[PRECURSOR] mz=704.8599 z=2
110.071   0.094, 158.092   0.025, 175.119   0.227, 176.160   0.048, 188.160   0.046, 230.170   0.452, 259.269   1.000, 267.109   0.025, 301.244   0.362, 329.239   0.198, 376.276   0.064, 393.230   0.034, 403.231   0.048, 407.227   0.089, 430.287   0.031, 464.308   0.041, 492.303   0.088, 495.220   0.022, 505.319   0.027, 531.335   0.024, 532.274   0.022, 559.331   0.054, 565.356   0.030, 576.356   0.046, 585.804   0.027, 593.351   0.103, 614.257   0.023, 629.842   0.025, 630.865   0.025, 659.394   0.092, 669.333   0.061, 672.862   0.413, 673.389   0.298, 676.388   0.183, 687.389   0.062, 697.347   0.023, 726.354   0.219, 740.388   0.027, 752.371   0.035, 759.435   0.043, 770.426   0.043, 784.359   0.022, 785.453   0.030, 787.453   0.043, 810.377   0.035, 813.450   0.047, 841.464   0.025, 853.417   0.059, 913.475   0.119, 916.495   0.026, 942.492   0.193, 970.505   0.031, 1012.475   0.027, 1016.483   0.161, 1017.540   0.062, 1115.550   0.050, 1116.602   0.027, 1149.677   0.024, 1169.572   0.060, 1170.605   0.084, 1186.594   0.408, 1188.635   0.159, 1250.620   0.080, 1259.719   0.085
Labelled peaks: y1 (175.119), y3 (403.231), y4 (532.274), y5 (669.333), b1 (329.239), b2 (492.303), b3 (593.351), b4 (740.388), y1-NH3 (158.092), y6-CH4SO (752.371), y7-CH4SO (853.417), y8-CH4SO (1016.483), b4-CH4SO (676.388), b5-CH4SO (813.450), b6-CH4SO (942.492), b8-CH4SO (1170.605), a1 (301.244), a2 (464.308), a3 (565.356), parent-CH4SO(2+) (672.862), imm(H) (110.071), cleaved tag (230.170)
What it could be: {"[TMT6plex]-VYTM[Oxidation]HEIDR": "99%"}
Calculated mass: 1407.7019 Da | Mass error: +2.3 ppm | Matched intensity: 44% | Bond coverage: 7 of 8 | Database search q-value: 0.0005 | From protein: Arginase (rocF, P39138) | Residues: 190-198 | Protein's organism: Bacillus subtilis | Observed mass: 1407.705 Da | Residues the ladder does not order: I7-D8

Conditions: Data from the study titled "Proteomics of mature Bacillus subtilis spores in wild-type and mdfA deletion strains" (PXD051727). Organism(s): Bacillus subtilis PY79. Conditions of this sample: strain: PY79; material: mature spores; extract: high pH reversed-phase peptide fraction; fraction: 2. Digest: trypsin. For these measurements the instrument was Orbitrap Fusion.